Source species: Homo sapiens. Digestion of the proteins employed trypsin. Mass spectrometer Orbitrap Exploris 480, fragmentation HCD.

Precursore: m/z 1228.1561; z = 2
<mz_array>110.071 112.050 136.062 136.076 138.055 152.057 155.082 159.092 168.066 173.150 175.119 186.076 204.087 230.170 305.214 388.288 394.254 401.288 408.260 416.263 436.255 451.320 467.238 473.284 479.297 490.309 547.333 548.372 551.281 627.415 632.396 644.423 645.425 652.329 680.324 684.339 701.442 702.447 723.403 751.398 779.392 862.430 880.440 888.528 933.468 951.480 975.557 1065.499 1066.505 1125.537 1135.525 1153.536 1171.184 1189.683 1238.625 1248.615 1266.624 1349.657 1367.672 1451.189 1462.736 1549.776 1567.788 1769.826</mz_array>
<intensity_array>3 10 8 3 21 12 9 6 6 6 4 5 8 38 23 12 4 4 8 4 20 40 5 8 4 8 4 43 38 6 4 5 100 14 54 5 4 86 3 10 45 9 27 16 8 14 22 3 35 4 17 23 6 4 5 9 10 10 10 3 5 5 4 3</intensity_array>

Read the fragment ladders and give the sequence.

Precursor at m/z 1228.1561 and 2+, hence neutral mass 2454.298 Da.

y series, reading in from the C-terminus, initial value water plus a proton (19.018):
y1 451.320: +432.302 = K(+304.21)
y2 548.372: +97.052 = P
y3 645.425: +97.053 = P
y4 702.447: +57.022 = G
y5 888.528: +186.081 = W
y6 975.557: +87.029 = S
y8 1189.683: +214.126 = a gap consistent with L/I + T
How far from the last y ion to MH+? 1265.62 = an unresolved gap

b series, N-terminal end first, starting from the mass of a proton (1.007):
b1 436.255: +435.248 = M with the terminal +304.21
b2 551.281: +115.026 = D
b3 680.324: +129.043 = E
b4 779.392: +99.068 = V
b5 880.440: +101.048 = T
b6 951.480: +71.040 = A
b7 1066.505: +115.025 = D
b8 1153.536: +87.031 = S
b9 1266.624: +113.088 = L/I
b10 1367.672: +101.048 = T
b12 1567.788: +200.116 = a gap consistent with L/I + S, or T + V

Joining the ladders at b 1367.672 and y 975.557: 113.08 = L/I

Spectrum assigned to (tmtpro)-MDEVTADSITLSWGPPK(tmtpro) (calc. 2454.296 Da). These steps cannot tell L from I.

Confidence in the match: confident, 99%
Peak identities:
155.082 GP internal
159.092 W immonium
305.214 intact tag
408.260 a_1+
436.255 b_1+
451.320 y_1+
548.372 y_2+
551.281 b_2+
627.415 y_3-H2O+
645.425 y_3+
652.329 a_3+
680.324 b_3+
702.447 y_4+
751.398 a_4+
779.392 b_4+
862.430 b_5-H2O+
880.440 b_5+
888.528 y_5+
933.468 b_6-H2O+
951.480 b_6+
975.557 y_6+
1066.505 b_7+
1125.537 a_8+
1135.525 b_8-H2O+
1153.536 b_8+
1189.683 y_8+
1238.625 a_9+
1248.615 b_9-H2O+
1266.624 b_9+
1349.657 b_10-H2O+
1367.672 b_10+
1462.736 b_11-H2O+
1549.776 b_12-H2O+
1567.788 b_12+